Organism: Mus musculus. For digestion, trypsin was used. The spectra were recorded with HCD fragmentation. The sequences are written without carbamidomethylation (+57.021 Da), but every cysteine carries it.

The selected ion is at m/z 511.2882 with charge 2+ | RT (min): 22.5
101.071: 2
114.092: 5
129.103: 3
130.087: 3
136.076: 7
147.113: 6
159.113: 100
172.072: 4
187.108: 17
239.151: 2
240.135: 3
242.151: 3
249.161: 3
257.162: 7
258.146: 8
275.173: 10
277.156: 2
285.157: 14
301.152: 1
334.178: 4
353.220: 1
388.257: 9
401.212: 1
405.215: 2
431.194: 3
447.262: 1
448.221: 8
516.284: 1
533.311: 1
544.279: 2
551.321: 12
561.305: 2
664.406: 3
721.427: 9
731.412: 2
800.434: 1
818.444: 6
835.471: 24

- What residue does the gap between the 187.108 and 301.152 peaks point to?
  The gap equals 114.044 and corresponds to asparagine (N), which has a residue mass of 114.043.

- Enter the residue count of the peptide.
  9 residues long.

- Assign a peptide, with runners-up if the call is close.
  {"SVNGLYIQK": 0.99}

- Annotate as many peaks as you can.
  101.071 = imm. Q | 129.103 = y1-H2O | 130.087 = y1-NH3 | 136.076 = imm. Y | 147.113 = y1 | 159.113 = a2 | 172.072 = int NG | 187.108 = b2 | 242.151 = int IQ | 249.161 = int LY-CO | 257.162 = y2-H2O | 258.146 = y2-NH3 | 275.173 = y2 | 277.156 = int LY | 285.157 = int NGL | 301.152 = b3 | 334.178 = int GLY | 388.257 = y3 | 405.215 = int YIQ | 447.262 = int GLYI | 448.221 = int NGLY | 533.311 = y4-H2O | 551.321 = y4 | 664.406 = y5 | 721.427 = y6 | 818.444 = y7-NH3 | 835.471 = y7

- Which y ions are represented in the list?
  y1, y2, y3, y4, y5, y6 and y7.

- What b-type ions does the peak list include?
  b2 and b3.

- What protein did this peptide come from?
  Heparin cofactor 2 (Serpind1, P49182), residues 199 to 207.

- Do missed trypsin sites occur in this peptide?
  No site was missed.